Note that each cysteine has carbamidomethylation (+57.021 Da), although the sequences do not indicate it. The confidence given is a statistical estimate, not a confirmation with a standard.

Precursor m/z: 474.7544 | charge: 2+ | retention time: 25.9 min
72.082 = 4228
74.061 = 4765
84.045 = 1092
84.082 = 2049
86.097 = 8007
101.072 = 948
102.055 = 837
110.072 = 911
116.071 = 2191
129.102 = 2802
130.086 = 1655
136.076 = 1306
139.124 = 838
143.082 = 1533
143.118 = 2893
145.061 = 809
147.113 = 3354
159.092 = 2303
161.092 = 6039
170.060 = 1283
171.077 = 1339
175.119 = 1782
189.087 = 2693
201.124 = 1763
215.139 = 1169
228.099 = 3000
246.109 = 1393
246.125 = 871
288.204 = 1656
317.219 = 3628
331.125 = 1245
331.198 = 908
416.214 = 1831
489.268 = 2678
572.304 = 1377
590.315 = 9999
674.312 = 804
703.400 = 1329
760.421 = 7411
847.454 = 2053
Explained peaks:
147.113: y1 +K
317.219: y3 +GI
489.268: y5 +GD
590.315: y6 +T
703.400: y7 +I
760.421: y8 +G
847.454: y9 +S
189.087: b2 +TS
246.109: b3 +G
129.102: y1-H2O
130.086: y1-NH3
572.304: y6-H2O
171.077: b2-H2O
228.099: b3-H2O
74.061: a1
161.092: a2
145.061: SG internal
215.139: IT internal
331.125: TGDG internal
84.082: immonium K-NH3
86.097: immonium L/I
Best candidate: TSGITGDGIK (99%)
PTMs: none
Elemental formula: C39H69N11O16
Precursor error: +2.0 ppm
Matched intensity: 70%
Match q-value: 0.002
Neutral mass: 947.494 Da
Cleavage: one end was not made by the enzyme
Order not fixed by the main ion series: G6-D7, G8-I9

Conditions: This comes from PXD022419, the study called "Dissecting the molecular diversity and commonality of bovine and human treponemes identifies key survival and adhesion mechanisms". The sample: organism: Treponema phagedenis; material: cell pellet. Proteolytic enzyme: trypsin. The peptides were measured on Q Exactive.